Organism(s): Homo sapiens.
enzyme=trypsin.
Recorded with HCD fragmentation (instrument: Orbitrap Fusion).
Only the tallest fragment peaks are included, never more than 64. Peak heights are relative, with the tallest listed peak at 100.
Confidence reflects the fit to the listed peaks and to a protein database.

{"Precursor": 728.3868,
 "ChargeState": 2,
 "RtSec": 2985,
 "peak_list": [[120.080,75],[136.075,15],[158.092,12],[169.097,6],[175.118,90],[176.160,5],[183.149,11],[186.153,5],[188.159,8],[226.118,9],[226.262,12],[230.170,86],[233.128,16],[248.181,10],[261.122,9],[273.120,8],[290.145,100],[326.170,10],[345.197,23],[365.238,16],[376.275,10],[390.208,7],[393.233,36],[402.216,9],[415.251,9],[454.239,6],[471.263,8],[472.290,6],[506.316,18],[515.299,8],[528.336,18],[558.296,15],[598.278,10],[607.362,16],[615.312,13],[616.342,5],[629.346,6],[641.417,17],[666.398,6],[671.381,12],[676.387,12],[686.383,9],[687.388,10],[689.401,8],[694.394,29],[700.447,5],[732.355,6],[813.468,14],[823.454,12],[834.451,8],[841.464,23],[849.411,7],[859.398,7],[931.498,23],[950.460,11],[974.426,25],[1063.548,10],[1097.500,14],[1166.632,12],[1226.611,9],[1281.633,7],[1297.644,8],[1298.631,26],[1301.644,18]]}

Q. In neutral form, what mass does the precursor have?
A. The neutral mass is 1454.759 Da, from (m/z − 1.00728) × 2.

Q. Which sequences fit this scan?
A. [TMT6plex]-YLTSFPIDDR
How sure: very high
Also possible: none

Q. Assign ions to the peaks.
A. [(120.080, "imm(F)"), (136.075, "imm(Y)"), (158.092, "y1-NH3"), (175.118, "y1"), (230.170, "tag ion"), (273.120, "y2-NH3"), (290.145, "y2"), (326.170, "internal PID"), (365.238, "a1"), (393.233, "b1"), (506.316, "b2"), (598.278, "y5-NH3"), (607.362, "b3"), (615.312, "y5"), (666.398, "a4"), (676.387, "b4-H2O"), (694.394, "b4"), (813.468, "a5"), (823.454, "b5-H2O"), (841.464, "b5"), (849.411, "y7"), (950.460, "y8"), (1063.548, "y9"), (1166.632, "b8")]